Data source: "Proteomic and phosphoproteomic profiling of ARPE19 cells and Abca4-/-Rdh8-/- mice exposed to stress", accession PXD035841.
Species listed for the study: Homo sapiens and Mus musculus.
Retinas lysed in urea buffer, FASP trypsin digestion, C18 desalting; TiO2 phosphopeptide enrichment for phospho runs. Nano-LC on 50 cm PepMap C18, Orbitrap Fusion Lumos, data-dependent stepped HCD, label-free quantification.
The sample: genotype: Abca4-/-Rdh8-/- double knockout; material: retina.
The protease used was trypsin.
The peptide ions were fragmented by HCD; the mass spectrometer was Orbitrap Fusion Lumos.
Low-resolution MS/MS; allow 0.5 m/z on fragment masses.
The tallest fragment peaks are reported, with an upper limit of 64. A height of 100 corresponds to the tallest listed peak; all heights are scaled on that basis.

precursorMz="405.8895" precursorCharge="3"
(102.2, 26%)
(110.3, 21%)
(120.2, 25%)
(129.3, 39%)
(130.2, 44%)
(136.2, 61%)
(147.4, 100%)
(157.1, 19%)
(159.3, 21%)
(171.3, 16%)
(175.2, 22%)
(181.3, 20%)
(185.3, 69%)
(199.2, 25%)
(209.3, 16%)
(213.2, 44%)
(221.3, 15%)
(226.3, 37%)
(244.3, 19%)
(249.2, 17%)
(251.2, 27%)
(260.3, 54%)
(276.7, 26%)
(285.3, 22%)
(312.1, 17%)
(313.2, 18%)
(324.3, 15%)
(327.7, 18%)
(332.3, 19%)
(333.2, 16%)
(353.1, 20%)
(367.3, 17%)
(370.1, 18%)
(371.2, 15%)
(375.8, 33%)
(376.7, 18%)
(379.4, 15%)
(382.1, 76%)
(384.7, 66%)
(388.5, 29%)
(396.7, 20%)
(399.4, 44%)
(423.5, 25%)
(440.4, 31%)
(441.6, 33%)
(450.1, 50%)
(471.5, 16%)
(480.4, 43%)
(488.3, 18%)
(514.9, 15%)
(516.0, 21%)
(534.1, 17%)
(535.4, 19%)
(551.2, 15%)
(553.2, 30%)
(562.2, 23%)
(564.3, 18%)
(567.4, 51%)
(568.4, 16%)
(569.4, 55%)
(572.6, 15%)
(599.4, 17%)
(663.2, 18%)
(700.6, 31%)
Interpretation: QKIAQLEEEK, 35% / AM(ox)DHKTKALGK, 30% / QEEEKLAQLK, 5%
More than one sequence is compatible with the scan.
Observed mass: 1214.647 Da
Interpreted peaks (best match): y1-H2O or b2(2+) at 129.3, y1 at 147.4, b4(2+) at 221.3, b5(2+) at 285.3, y5(2+) at 324.3, b4 at 441.6, y8(2+) at 480.4, b5 at 569.4